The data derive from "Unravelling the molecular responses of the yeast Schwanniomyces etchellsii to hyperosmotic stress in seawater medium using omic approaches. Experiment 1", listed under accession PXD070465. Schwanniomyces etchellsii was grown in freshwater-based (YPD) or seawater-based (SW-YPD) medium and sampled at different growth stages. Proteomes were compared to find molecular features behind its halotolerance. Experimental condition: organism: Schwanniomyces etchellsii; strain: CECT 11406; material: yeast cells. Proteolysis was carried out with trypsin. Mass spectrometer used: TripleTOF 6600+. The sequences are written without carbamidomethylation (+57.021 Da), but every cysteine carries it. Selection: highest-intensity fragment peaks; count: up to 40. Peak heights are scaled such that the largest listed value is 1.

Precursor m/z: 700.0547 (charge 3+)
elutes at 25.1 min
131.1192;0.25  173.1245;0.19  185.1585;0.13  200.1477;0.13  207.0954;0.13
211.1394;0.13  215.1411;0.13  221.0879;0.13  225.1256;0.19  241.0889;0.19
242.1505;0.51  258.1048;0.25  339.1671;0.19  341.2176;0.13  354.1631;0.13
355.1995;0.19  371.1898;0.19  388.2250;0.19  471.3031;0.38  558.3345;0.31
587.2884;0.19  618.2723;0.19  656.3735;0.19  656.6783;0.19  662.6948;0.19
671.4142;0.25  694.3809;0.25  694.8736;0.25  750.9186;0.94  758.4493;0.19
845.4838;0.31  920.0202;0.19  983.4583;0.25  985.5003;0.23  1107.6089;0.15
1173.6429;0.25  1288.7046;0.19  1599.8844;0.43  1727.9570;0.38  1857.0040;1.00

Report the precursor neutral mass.
The m/z less the proton mass (1.00728), all multiplied by 3, is 2097.142 Da.

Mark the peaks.
471.3031 [y4], 558.3345 [y5 +S], 671.4142 [y6 +I], 758.4493 [y7 +S], 845.4838 [y8 +S], 1173.6429 [y11 +NTL], 1288.7046 [y12 +D], 694.3809 [y13²⁺ +V], 750.9186 [y14²⁺ +I], 1599.8844 [y15 +V], 1727.9570 [y16 +Q], 1857.0040 [y17 +E], 242.1505 [b2 +IQ], 371.1898 [b3 +E], 225.1256 [b2-NH3], 354.1631 [b3-NH3], 341.2176 [int. QVI]

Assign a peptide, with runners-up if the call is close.
IQEQVIVDNTLSSISPAKR (99%)

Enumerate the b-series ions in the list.
b2 and b3.